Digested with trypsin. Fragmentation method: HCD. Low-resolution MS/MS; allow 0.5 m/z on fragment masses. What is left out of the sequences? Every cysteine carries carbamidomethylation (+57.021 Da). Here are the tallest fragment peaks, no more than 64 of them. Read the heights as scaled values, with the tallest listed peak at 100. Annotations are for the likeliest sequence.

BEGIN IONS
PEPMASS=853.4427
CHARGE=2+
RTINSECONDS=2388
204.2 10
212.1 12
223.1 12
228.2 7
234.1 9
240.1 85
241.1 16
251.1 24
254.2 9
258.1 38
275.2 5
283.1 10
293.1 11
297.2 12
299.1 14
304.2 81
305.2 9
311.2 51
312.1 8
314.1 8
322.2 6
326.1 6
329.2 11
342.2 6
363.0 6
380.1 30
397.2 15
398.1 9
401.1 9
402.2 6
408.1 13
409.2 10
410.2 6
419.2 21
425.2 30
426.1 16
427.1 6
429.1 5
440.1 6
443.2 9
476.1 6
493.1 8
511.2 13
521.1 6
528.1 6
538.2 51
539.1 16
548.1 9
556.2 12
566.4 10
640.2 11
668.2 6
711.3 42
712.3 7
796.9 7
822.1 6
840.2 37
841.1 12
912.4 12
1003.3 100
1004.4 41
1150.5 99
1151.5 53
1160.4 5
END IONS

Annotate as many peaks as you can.
304.2 [b3-H2O]; 538.2 [a5]; 251.1 [b2]; 419.2 [b4-H2O]; 408.1 [y9^2]; 912.4 [y10]; 223.1 [a2]; 204.2 [y2]; 548.1 [b5-H2O]; 796.9 [y16^2]; 322.2 [b3]; 275.2 [y3]

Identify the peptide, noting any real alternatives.
IHADEIDPLGGAELAGK
Match probability: 98%

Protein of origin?
Imidazolonepropionase (hutI, P42084), residues 248 to 264.

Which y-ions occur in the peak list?
y2, y3, y9, y10 and y16.

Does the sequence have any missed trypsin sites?
None.